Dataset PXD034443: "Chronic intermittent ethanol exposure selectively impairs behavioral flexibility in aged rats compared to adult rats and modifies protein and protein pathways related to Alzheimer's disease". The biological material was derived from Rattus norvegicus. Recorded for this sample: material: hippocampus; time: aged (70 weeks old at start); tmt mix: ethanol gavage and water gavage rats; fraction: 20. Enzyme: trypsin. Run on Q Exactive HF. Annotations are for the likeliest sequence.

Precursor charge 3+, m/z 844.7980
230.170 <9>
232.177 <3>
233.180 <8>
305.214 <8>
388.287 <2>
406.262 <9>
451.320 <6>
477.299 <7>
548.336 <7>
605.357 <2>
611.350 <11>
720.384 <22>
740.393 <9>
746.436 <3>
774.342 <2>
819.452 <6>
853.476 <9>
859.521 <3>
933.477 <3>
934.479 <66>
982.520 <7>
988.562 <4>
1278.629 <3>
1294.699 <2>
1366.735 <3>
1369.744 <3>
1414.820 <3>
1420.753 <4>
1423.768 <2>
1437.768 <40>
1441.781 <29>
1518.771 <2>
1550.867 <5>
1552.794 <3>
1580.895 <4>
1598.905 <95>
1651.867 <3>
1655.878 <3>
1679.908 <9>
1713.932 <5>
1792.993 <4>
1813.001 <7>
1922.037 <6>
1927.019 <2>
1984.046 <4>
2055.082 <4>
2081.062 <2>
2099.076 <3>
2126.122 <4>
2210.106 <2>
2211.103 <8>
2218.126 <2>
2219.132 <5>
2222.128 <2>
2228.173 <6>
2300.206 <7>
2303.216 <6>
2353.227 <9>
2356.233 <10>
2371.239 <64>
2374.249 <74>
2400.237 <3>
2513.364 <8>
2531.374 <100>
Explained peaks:
451.320 y1 +K(tmtpro)
611.350 y2 +C(cam)
740.393 y3 +E
853.476 y4 +L
982.520 y5 +E
1414.820 y6 +K(tmtpro)
1598.905 y8 +PS
1713.932 y9 +D
1813.001 y10 +V
406.262 b1 +(tmtpro)-T
477.299 b2 +A
548.336 b3 +A
605.357 b4 +G
720.384 b5 +D
819.452 b6 +V
934.479 b7 +D
1550.867 b10 +PSK(tmtpro)
1679.908 b11 +E
1792.993 b12 +L
1922.037 b13 +E
1580.895 y8-H2O
746.436 int PSK(tmtpro)E
859.521 int PSK(tmtpro)EL
988.562 int PSK(tmtpro)ELE
305.214 intact tag
Best candidate: (tmtpro)-TAAGDVDPSK(tmtpro)ELEC(cam)K(tmtpro)
Reliability: near certain, 99%
PTMs: a TMTpro tag on the N-terminus, a TMTpro tag on K10, carbamidomethylation on C14 and a TMTpro tag on K15; Mass error: -0.0 ppm; From protein: RCG46046 (Astn1, A6ID38); Location: 22-36; Neutral mass: 2531.372 Da; Specificity: one end was not made by the enzyme